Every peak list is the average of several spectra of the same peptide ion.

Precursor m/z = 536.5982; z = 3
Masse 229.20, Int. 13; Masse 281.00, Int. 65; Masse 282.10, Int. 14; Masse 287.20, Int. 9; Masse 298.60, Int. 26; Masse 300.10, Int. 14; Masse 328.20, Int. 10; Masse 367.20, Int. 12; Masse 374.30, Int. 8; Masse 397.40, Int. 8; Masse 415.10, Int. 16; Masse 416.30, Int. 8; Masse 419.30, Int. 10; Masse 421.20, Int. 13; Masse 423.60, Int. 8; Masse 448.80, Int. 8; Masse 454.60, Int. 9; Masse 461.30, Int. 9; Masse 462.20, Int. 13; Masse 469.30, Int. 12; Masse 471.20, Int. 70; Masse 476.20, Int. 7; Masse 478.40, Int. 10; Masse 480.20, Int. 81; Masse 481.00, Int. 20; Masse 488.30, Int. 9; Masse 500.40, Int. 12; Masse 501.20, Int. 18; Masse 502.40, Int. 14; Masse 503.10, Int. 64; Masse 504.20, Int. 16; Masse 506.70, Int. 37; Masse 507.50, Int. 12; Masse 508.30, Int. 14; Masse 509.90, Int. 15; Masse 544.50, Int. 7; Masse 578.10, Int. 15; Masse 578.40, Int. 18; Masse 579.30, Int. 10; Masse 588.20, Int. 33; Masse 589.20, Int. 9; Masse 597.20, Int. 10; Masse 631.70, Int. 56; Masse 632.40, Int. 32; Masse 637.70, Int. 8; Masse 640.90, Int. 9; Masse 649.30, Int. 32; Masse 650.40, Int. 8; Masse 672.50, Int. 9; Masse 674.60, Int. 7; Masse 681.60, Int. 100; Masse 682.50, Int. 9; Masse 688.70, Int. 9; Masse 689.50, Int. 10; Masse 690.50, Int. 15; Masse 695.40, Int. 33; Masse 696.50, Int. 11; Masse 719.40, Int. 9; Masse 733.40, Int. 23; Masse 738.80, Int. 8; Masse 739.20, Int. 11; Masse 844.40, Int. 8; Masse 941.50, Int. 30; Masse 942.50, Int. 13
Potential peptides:
#1 IDVSYAPETESPTAK: almost certain, 99%
Modifications: none | Monoisotopic mass: 1606.7726 Da | Source protein: Calnexin homolog (cal1, P36581)
Labelled peaks:
503.10: y(5)+
632.40: y(6)+
733.40: y(7)+
367.20: y(7)++
480.20: y(9)++
640.90: y(12)++
690.50: y(13)++
229.20: b(2)+
328.20: b(3)+
415.10: b(4)+
578.40: b(5)+
649.30: b(6)+
844.40: y(8)-H2O+
738.80: y(14)-H2O++
544.50: b(10)-H2O++
300.10: a(3)+
597.20: y(11)++ or b(11)++
504.20: y(5)+ M+1
650.40: b(6)+ M+1

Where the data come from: Organism of origin: Schizosaccharomyces pombe. Ions fragmented via CID. Expect fragment mass errors of up to 0.5 m/z.